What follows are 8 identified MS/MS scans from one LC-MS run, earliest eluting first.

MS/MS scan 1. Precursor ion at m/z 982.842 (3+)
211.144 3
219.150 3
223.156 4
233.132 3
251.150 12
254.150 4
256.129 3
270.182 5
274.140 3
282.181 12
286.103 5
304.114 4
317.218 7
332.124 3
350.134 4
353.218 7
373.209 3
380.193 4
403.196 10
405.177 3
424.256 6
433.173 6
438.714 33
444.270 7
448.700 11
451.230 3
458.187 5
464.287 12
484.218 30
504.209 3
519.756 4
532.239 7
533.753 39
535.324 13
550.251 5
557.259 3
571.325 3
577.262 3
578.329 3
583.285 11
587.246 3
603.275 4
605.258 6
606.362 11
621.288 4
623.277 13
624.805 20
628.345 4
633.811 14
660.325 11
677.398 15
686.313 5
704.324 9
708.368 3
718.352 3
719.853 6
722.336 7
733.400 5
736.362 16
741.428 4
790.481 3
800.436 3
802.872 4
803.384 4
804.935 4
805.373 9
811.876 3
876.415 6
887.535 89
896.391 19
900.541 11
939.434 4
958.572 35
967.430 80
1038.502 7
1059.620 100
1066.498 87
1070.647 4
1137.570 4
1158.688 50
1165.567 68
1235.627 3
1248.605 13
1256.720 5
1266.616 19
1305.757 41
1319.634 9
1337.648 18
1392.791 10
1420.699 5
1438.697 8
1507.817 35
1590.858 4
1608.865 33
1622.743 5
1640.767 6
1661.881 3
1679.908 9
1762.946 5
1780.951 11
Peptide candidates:
#1 HLEAGDLC(cam)AVVTATN(deam)SFVTAPIAAAFGIK selected as M+1 [fairly high, 90%]
Modifications: carbamidomethylation on C8 and deamidation on N15
Chemical formula: C132H209N33O41S
Theoretical neutral mass: 2944.5004 Da
Observed mass: 2945.504 Da (M+1 peak)
Marked peaks: 211.144 -> int PI | 223.156 -> a2+ | 251.150 -> b2+ | 256.129 -> int TAT-H2O | 270.182 -> int AVV | 274.140 -> int TAT | 282.181 -> int API | 286.103 -> int TN(deam)S-H2O | 304.114 -> int TN(deam)S | 317.218 -> y3+ | 332.124 -> int N(deam)SF-H2O | 350.134 -> int N(deam)SF | 353.218 -> int APIA | 373.209 -> int VTAT | 380.193 -> b3+ | 424.256 -> int PIAAA | 444.270 -> y9++ | 448.700 -> b8++ | 451.230 -> b4+ | 464.287 -> y4+ | 484.218 -> b9++ | 533.753 -> b10++ | 535.324 -> y5+ | 571.325 -> int PIAAAF | 583.285 -> b11++ | 606.362 -> y6+ | 623.277 -> b6+ | 624.805 -> b12-H2O++ | 633.811 -> b12++ | 660.325 -> b13-H2O++ | 677.398 -> y7+ | 708.368 -> a7+ | 718.352 -> b7-H2O+ | 719.853 -> b14++ | 736.362 -> b7+ | 790.481 -> y8+ | 804.935 -> y16++ | 811.876 -> b16-H2O++ | 887.535 -> y9+ | 896.391 -> b8+ | 939.434 -> a9+ | 958.572 -> y10+ | 967.430 -> b9+ | 1038.502 -> a10+ | 1059.620 -> y11+ | 1066.498 -> b10+ | 1137.570 -> a11+ | 1158.688 -> y12+ | 1165.567 -> b11+ | 1248.605 -> b12-H2O+ | 1266.616 -> b12+ | 1305.757 -> y13+ | 1319.634 -> b13-H2O+ | 1337.648 -> b13+ | 1392.791 -> y14+ | 1420.699 -> b14-H2O+ | 1438.697 -> b14+ | 1507.817 -> y15+ | 1590.858 -> y16-H2O+ | 1608.865 -> y16+ | 1622.743 -> b16-H2O+ | 1640.767 -> b16+ | 1661.881 -> y17-H2O+ | 1679.908 -> y17+ | 1762.946 -> y18-H2O+ | 1780.951 -> y18+

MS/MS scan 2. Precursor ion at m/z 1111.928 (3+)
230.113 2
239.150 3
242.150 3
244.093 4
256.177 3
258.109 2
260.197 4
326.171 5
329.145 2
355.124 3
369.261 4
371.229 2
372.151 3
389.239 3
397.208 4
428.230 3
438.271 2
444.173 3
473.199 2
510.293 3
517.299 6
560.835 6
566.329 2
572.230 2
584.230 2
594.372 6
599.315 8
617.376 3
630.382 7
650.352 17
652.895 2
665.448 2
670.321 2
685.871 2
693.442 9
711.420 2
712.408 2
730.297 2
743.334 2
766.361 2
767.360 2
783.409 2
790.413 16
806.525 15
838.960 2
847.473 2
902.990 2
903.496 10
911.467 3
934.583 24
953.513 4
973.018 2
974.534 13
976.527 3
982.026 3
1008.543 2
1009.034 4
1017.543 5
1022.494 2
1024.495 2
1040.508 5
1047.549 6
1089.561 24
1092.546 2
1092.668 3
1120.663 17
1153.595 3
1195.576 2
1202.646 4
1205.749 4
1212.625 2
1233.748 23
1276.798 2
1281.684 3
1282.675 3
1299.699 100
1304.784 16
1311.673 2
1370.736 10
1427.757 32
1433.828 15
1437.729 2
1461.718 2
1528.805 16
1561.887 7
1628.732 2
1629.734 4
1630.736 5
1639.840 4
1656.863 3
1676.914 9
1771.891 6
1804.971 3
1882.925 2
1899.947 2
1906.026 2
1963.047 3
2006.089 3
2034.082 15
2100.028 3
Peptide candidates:
#1 VRLPQVLQWLAEQDQTGAPIDALC(cam)LQELK selected as M+1 [high, 99%]
Modifications: carbamidomethylation on C24
Chemical formula: C148H242N40O45S
Theoretical neutral mass: 3331.7598 Da
Source protein: Exodeoxyribonuclease III (xth, Q0KBW7)
Observed mass: 3332.762 Da (M+1 peak)
Marked peaks: 230.113 -> int QT | 239.150 -> b2-NH3+ | 242.150 -> int LQ | 244.093 -> int QD | 256.177 -> b2+ | 258.109 -> int EQ | 260.197 -> y2+ | 326.171 -> int PID | 329.145 -> int AEQ | 369.261 -> b3+ | 371.229 -> y3-H2O+ | 372.151 -> int QDQ | 389.239 -> y3+ | 397.208 -> int APID | 428.230 -> int LQW | 438.271 -> int LPQV | 444.173 -> int AEQD | 473.199 -> int QDQT | 510.293 -> int PIDAL | 517.299 -> y4+ | 560.835 -> b9++ | 566.329 -> int PQVLQ | 594.372 -> b5+ | 617.376 -> b10++ | 630.382 -> y5+ | 650.352 -> y11++ | 652.895 -> b11++ | 665.448 -> a6+ | 670.321 -> int PIDALC(cam) | 685.871 -> y12++ | 693.442 -> b6+ | 790.413 -> y6+ | 806.525 -> b7+ | 838.960 -> b14++ | 902.990 -> b15++ | 903.496 -> y7+ | 934.583 -> b8+ | 953.513 -> b16++ | 973.018 -> b17-H2O++ | 974.534 -> y8+ | 982.026 -> b17++ | 1008.543 -> b18-H2O++ | 1009.034 -> b18-NH3++ | 1017.543 -> b18++ | 1089.561 -> y9+ | 1092.668 -> a9+ | 1120.663 -> b9+ | 1202.646 -> y10+ | 1205.749 -> a10+ | 1233.748 -> b10+ | 1281.684 -> y11-H2O+ | 1282.675 -> y11-NH3+ | 1299.699 -> y11+ | 1304.784 -> b11+ | 1311.673 -> y23-H2O++ | 1370.736 -> y12+ | 1427.757 -> y13+ | 1433.828 -> b12+ | 1528.805 -> y14+ | 1561.887 -> b13+ | 1639.840 -> y15-NH3+ | 1656.863 -> y15+ | 1676.914 -> b14+ | 1771.891 -> y16+ | 1804.971 -> b15+ | 1882.925 -> y17-NH3+ | 1899.947 -> y17+ | 1906.026 -> b16+ | 1963.047 -> b17+ | 2006.089 -> a18+ | 2034.082 -> b18+ | 2100.028 -> y19+

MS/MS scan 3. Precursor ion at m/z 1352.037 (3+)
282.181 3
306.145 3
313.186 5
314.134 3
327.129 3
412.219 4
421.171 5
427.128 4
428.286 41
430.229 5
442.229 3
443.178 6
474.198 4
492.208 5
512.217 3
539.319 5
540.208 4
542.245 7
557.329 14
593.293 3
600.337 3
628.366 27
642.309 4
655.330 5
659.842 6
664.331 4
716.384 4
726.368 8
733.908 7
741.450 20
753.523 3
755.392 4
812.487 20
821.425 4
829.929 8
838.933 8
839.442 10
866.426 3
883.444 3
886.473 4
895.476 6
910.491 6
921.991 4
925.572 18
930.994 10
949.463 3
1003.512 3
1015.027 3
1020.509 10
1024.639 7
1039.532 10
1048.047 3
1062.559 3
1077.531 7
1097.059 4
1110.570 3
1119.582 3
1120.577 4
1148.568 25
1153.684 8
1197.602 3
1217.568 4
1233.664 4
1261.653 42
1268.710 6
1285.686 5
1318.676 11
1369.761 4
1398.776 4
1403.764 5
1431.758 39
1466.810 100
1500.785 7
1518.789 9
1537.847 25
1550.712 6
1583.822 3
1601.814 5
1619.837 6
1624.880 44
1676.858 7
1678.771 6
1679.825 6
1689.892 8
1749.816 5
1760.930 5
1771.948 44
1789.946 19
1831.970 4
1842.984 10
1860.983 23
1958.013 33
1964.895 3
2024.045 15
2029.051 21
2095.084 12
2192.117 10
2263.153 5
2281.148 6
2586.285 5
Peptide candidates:
#1 AQLEEALQHGALGLSTGLAYAN(deam)AFSAPTDEVLALAEPLAK selected as M+2 [fairly high, 90%]
Modifications: deamidation on N22
Chemical formula: C181H287N45O60
Theoretical neutral mass: 4051.0790 Da
Source protein: D-aminoacylase (H16_B1209, Q0K1X5)
Observed mass: 4053.089 Da (M+2 peak)
Marked peaks: 282.181 -> int PLA | 306.145 -> int AYA | 313.186 -> b3+ | 314.134 -> int PTD | 421.171 -> int AYAN(deam) | 428.286 -> y4+ | 442.229 -> b4+ | 443.178 -> int PTDE | 539.319 -> y5-H2O+ | 542.245 -> int PTDEV | 557.329 -> y5+ | 628.366 -> y6+ | 642.309 -> b6+ | 655.330 -> int PTDEVL | 659.842 -> b13++ | 716.384 -> b14++ | 733.908 -> y14++ | 741.450 -> y7+ | 755.392 -> b7+ | 812.487 -> y8+ | 829.929 -> b17-H2O++ | 838.933 -> b17++ | 866.426 -> b8-NH3+ | 883.444 -> b8+ | 886.473 -> y17++ | 895.476 -> b18++ | 921.991 -> y18++ | 925.572 -> y9+ | 930.994 -> b19++ | 1003.512 -> b20-H2O++ | 1015.027 -> y20++ | 1020.509 -> b9+ | 1024.639 -> y10+ | 1039.532 -> b21-NH3++ | 1048.047 -> b21++ | 1077.531 -> b10+ | 1120.577 -> a11+ | 1148.568 -> b11+ | 1153.684 -> y11+ | 1233.664 -> a12+ | 1261.653 -> b12+ | 1268.710 -> y12+ | 1318.676 -> b13+ | 1369.761 -> y13+ | 1403.764 -> a14+ | 1431.758 -> b14+ | 1466.810 -> y14+ | 1500.785 -> b15-H2O+ | 1518.789 -> b15+ | 1537.847 -> y15+ | 1601.814 -> b16-H2O+ | 1619.837 -> b16+ | 1624.880 -> y16+ | 1676.858 -> b17+ | 1771.948 -> y17+ | 1789.946 -> b18+ | 1842.984 -> y18+ | 1860.983 -> b19+ | 1958.013 -> y19+ | 2024.045 -> b20+ | 2029.051 -> y20+ | 2095.084 -> b21+ | 2192.117 -> y21+ | 2263.153 -> y22+ | 2281.148 -> b23+ | 2586.285 -> b26+

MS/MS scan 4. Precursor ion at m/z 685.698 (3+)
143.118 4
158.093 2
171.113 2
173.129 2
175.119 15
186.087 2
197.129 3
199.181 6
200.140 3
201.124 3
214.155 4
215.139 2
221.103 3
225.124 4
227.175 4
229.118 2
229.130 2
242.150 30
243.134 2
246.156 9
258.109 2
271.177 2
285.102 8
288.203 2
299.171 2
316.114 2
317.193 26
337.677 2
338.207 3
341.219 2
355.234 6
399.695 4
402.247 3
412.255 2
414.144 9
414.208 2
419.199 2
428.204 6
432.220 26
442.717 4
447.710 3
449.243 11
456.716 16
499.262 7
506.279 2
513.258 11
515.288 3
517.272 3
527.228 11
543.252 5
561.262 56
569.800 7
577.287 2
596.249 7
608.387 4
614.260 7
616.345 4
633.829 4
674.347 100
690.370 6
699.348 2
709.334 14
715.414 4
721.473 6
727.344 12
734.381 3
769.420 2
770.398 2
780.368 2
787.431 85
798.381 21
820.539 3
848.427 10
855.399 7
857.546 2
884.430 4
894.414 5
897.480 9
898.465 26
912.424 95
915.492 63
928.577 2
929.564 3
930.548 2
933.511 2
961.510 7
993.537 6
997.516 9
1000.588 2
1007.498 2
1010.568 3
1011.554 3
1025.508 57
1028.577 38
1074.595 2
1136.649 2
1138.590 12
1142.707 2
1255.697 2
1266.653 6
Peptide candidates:
#1 M(ox)HELSLAGGILQLLEDAAR selected as M+2 [high, 98%]
Modifications: oxidation on M1
Chemical formula: C88H149N25O29S
Theoretical neutral mass: 2052.0674 Da
Source protein: Hydrogenase maturation factor HypA (hypA, P31901)
Observed mass: 2054.072 Da (M+2 peak)
Marked peaks: 143.118 -> int GI-CO | 158.093 -> y1-NH3+ | 171.113 -> int GI | 173.129 -> int LS-CO | 175.119 -> y1+ | 186.087 -> int AGG | 199.181 -> int IL-CO | 201.124 -> int LS | 214.155 -> int LQ-CO | 215.139 -> int EL-CO | 221.103 -> b2-CH4SO+ | 225.124 -> int EL-H2O | 227.175 -> int IL | 229.130 -> y2-NH3+ | 242.150 -> int LQ | 243.134 -> int EL | 246.156 -> y2+ | 258.109 -> int DAA | 285.102 -> b2+ | 299.171 -> int LAGG | 316.114 -> int EDA | 317.193 -> y3+ | 337.677 -> y6++ | 341.219 -> int GGIL | 355.234 -> int ILQ | 399.695 -> b7++ | 412.255 -> int GILQ | 414.144 -> b3+ | 414.208 -> y4-H2O+ | 419.199 -> b8-H2O++ | 428.204 -> b8++ | 432.220 -> y4+ | 447.710 -> b9-H2O++ | 449.243 -> y8-H2O++ | 456.716 -> b9++ | 506.279 -> y9-NH3++ | 513.258 -> b10++ | 527.228 -> b4+ | 543.252 -> y5-H2O+ | 561.262 -> y5+ | 569.800 -> b11++ | 596.249 -> b5-H2O+ | 614.260 -> b5+ | 633.829 -> b12++ | 674.347 -> y6+ | 690.370 -> b13++ | 699.348 -> a6+ | 709.334 -> b6-H2O+ | 727.344 -> b6+ | 734.381 -> b7-CH4SO+ | 769.420 -> y7-H2O+ | 770.398 -> y7-NH3+ | 780.368 -> b7-H2O+ | 787.431 -> y7+ | 798.381 -> b7+ | 848.427 -> b9-CH4SO+ | 855.399 -> b8+ | 884.430 -> a9+ | 894.414 -> b9-H2O+ | 897.480 -> y8-H2O+ | 898.465 -> y8-NH3+ | 912.424 -> b9+ | 915.492 -> y8+ | 961.510 -> b10-CH4SO+ | 997.516 -> a10+ | 1007.498 -> b10-H2O+ | 1010.568 -> y9-H2O+ | 1011.554 -> y9-NH3+ | 1025.508 -> b10+ | 1028.577 -> y9+ | 1074.595 -> b11-CH4SO+ | 1138.590 -> b11+ | 1255.697 -> y12+ | 1266.653 -> b12+

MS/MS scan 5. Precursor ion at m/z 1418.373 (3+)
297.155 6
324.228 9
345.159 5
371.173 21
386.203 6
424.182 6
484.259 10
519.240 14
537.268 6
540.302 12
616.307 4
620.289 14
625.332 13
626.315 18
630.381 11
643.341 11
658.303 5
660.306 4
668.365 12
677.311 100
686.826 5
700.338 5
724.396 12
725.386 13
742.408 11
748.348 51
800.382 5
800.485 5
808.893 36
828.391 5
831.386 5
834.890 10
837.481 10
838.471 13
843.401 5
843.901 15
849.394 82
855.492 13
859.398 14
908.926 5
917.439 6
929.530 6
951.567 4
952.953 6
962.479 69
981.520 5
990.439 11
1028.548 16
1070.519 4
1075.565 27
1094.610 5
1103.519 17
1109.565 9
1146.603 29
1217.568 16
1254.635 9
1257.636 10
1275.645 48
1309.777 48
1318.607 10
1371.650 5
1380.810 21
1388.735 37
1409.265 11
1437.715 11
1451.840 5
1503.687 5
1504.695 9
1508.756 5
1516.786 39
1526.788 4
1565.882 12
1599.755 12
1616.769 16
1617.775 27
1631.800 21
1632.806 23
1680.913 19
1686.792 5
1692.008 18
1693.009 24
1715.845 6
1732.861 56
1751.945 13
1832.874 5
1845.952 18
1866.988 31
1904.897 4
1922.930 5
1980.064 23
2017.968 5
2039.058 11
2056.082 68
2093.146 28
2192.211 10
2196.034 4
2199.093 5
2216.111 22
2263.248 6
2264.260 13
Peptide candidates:
#1 LVATAC(cam)NEMLNTANLSFALC(cam)PLLTDGAIEALLTAGTDEQK selected as M+3 [fairly high, 95%]
Modifications: carbamidomethylation on C6 and carbamidomethylation on C20
Chemical formula: C182H301N47O63S3
Theoretical neutral mass: 4249.0956 Da
Source protein: 3-methylmercaptopropionyl-CoA dehydrogenase (H16_A0816, Q0KDF8)
Observed mass: 4252.097 Da (M+3 peak)
Marked peaks: 324.228 -> int PLL | 345.159 -> int ALC(cam) | 371.173 -> int LC(cam)P | 386.203 -> y3-H2O+ | 484.259 -> int LC(cam)PL | 519.240 -> y4+ | 540.302 -> int PLLTD | 616.307 -> b6+ | 620.289 -> y5+ | 677.311 -> y6+ | 748.348 -> y7+ | 831.386 -> y8-H2O+ | 849.394 -> y8+ | 859.398 -> b8+ | 962.479 -> y9+ | 990.439 -> b9+ | 1028.548 -> y20++ | 1075.565 -> y10+ | 1103.519 -> b10+ | 1146.603 -> y11+ | 1217.568 -> b11+ | 1257.636 -> y12-H2O+ | 1275.645 -> y12+ | 1318.607 -> b12+ | 1371.650 -> b13-H2O+ | 1388.735 -> y13+ | 1503.687 -> b14+ | 1504.695 -> b14+ isotope | 1508.756 -> y29-NH3++ | 1516.786 -> y15+ | 1599.755 -> b15-NH3+ | 1616.769 -> b15+ | 1617.775 -> b15+ isotope | 1631.800 -> y16+ | 1632.806 -> y16+ isotope | 1686.792 -> b16-NH3+ | 1715.845 -> y17-NH3+ | 1732.861 -> y17+ | 1832.874 -> b17-H2O+ | 1845.952 -> y18+ | 1904.897 -> b18-NH3+ | 2017.968 -> b19-NH3+ | 2039.058 -> y20-NH3+ | 2056.082 -> y20+ | 2199.093 -> y21-NH3+ | 2216.111 -> y21+

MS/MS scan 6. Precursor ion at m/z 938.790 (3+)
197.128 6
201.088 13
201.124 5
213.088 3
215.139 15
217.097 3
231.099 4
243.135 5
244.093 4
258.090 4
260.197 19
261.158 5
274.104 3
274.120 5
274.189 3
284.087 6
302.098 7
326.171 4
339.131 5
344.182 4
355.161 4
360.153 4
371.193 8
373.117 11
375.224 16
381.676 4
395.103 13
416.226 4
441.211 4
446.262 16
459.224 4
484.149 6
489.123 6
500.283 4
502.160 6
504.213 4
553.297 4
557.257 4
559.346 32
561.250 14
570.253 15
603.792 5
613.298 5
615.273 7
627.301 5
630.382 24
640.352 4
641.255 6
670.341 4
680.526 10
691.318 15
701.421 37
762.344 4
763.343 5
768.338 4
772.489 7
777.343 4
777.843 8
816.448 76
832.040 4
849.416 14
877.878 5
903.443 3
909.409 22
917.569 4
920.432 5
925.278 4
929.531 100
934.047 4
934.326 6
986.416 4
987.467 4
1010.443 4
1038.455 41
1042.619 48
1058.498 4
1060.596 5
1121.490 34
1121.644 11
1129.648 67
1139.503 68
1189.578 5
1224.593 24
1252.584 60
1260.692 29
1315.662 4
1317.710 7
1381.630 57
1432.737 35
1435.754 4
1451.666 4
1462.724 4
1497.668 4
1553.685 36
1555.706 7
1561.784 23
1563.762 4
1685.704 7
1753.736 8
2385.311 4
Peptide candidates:
#1 AEEERFFETIEN(deam)GMSILDAALADLK selected as M+1 [fairly high, 90%]
Modifications: deamidation on N12
Chemical formula: C123H193N29O44S
Theoretical neutral mass: 2812.3477 Da
Source protein: Alanine--tRNA ligase (alaS, Q0K823)
Observed mass: 2813.348 Da (M+1 peak)
Marked peaks: 197.128 -> int TI-H2O | 201.088 -> b2+ | 201.124 -> int SI | 213.088 -> int ET-H2O | 215.139 -> int TI | 231.099 -> int ET | 243.135 -> int IE | 260.197 -> y2+ | 284.087 -> int EN(deam)G-H2O | 302.098 -> int EN(deam)G | 326.171 -> int ETI-H2O | 344.182 -> int ETI | 371.193 -> int LDAA | 375.224 -> y3+ | 381.676 -> b6++ | 446.262 -> y4+ | 559.346 -> y5+ | 561.250 -> b9-H2O++ | 570.253 -> b9++ | 615.273 -> b5+ | 630.382 -> y6+ | 691.318 -> b11++ | 701.421 -> y7+ | 762.344 -> b6+ | 763.343 -> b6+ isotope | 768.338 -> b13-H2O++ | 777.343 -> b13++ | 777.843 -> b13++ isotope | 816.448 -> y8+ | 909.409 -> b7+ | 929.531 -> y9+ | 1038.455 -> b8+ | 1042.619 -> y10+ | 1121.490 -> b9-H2O+ | 1129.648 -> y11+ | 1139.503 -> b9+ | 1224.593 -> a10+ | 1252.584 -> b10+ | 1260.692 -> y12+ | 1317.710 -> y13+ | 1381.630 -> b11+ | 1432.737 -> y14+ | 1553.685 -> b13+ | 1561.784 -> y15+ | 1753.736 -> b15-H2O+

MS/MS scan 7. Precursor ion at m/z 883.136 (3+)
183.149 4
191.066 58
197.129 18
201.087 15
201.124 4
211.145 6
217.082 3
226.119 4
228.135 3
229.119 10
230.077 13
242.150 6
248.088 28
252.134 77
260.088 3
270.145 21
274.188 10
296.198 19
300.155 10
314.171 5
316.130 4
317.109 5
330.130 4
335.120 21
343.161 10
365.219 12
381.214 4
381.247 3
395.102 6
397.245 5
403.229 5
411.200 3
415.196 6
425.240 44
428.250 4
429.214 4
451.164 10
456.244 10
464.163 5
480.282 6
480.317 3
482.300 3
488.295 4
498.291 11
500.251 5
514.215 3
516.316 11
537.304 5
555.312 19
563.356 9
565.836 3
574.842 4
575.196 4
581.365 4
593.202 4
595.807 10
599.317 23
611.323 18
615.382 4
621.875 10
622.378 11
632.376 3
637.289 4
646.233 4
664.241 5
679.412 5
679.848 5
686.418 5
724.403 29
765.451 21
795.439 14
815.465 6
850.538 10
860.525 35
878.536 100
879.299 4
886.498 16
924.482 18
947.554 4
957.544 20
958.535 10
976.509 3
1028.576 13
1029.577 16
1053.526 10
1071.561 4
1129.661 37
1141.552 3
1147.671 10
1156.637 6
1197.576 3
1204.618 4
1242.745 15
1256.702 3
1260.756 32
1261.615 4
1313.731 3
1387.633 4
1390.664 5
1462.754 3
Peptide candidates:
#1 TPVTVGPLLPATIPVVEWLAEESGN(deam)G [fairly high, 85%]
Modifications: deamidation on N25
Chemical formula: C121H191N27O39
Theoretical neutral mass: 2646.3792 Da
Source protein: 8-oxo-dGTP diphosphatase (H16_A3261, Q0K6N6)
Observed mass: 2646.386 Da
Marked peaks: 191.066 -> y2+ | 230.077 -> y3-H2O+ | 248.088 -> y3+ | 252.134 -> int PAT-H2O | 260.088 -> int SGN(deam) | 270.145 -> int PAT | 296.198 -> int PVV | 314.171 -> int LAE | 317.109 -> y4-H2O+ | 330.130 -> int AEE | 335.120 -> y4+ | 381.214 -> b4-H2O+ | 381.247 -> int GPLL | 397.245 -> int PVTV | 411.200 -> int EWL-H2O | 415.196 -> int VEW | 425.240 -> int PVVE | 429.214 -> int EWL | 464.163 -> y5+ | 480.282 -> b5-H2O+ | 498.291 -> b5+ | 500.251 -> int EWLA | 537.304 -> b6-H2O+ | 555.312 -> b6+ | 575.196 -> y6-H2O+ | 593.202 -> y6+ | 611.323 -> int PVVEW | 646.233 -> y7-H2O+ | 664.241 -> y7+ | 724.403 -> int PVVEWL | 765.451 -> b8+ | 850.538 -> a9+ | 860.525 -> b9-H2O+ | 878.536 -> b9+ | 1129.661 -> b12-H2O+ | 1147.671 -> b12+ | 1242.745 -> b13-H2O+ | 1260.756 -> b13+ | 1387.633 -> y13+

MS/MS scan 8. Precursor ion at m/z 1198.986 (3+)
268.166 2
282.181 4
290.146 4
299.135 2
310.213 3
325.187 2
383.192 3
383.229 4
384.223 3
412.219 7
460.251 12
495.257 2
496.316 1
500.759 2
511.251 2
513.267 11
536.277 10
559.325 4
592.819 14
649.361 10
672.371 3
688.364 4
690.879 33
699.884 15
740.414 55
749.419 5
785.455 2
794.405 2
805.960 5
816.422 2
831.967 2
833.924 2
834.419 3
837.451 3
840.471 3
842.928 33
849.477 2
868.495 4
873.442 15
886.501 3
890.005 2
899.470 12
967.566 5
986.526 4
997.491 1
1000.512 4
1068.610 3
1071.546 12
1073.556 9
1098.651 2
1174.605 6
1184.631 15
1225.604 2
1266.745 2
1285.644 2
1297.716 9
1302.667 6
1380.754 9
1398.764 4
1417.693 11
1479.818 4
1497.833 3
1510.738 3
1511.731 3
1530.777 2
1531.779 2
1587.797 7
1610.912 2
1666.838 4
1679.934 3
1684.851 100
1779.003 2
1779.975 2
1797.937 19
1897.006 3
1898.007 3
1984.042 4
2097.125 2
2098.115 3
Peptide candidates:
#1 SPNITPVQYAILTVLSVLPGLDQTSLGQEVGLDR selected as M+1 [fairly high, 95%]
Modifications: none
Chemical formula: C160H265N41O52
Theoretical neutral mass: 3592.9352 Da
Observed mass: 3593.936 Da (M+1 peak)
Marked peaks: 268.166 -> int LPG | 290.146 -> y2+ | 299.135 -> b3+ | 310.213 -> int VLP | 325.187 -> int PNI | 383.192 -> int PGLD | 384.223 -> a4+ | 412.219 -> b4+ | 460.251 -> y4+ | 495.257 -> b5-H2O+ | 511.251 -> int PGLDQ | 513.267 -> b5+ | 559.325 -> y5+ | 672.371 -> int PVQYAI | 688.364 -> y6+ | 794.405 -> y15++ | 816.422 -> y7+ | 833.924 -> y16-H2O++ | 834.419 -> y16-NH3++ | 837.451 -> b8+ | 842.928 -> y16++ | 873.442 -> y8+ | 899.470 -> y17++ | 986.526 -> y9+ | 1000.512 -> b9+ | 1071.546 -> b10+ | 1073.556 -> y10+ | 1174.605 -> y11+ | 1184.631 -> b11+ | 1285.644 -> y12-NH3+ | 1297.716 -> b12+ | 1302.667 -> y12+ | 1380.754 -> b13-H2O+ | 1398.764 -> b13+ | 1417.693 -> y13+ | 1479.818 -> b14-H2O+ | 1497.833 -> b14+ | 1530.777 -> y14+ | 1531.779 -> y14+ isotope | 1587.797 -> y15+ | 1610.912 -> b15+ | 1666.838 -> y16-H2O+ | 1679.934 -> b16-H2O+ | 1684.851 -> y16+ | 1779.003 -> b17-H2O+ | 1779.975 -> b17-NH3+ | 1797.937 -> y17+ | 1897.006 -> y18+ | 1898.007 -> y18+ isotope | 1984.042 -> y19+ | 2097.125 -> y20+ | 2098.115 -> y20+ isotope

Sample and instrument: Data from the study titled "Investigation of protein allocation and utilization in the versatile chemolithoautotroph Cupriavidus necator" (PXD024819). Sample: Cupriavidus necator H16. Sample conditions: strain: H16 (DSM 428); genome: GCA_000009285.2; material: whole cells; setting: chemostat steady state; medium: minimal medium, ammonium limitation (fructose carbon source); dilution rate: 0.25 per hour. enzyme=trypsin. Instrument: Q Exactive HF (fragmentation by HCD).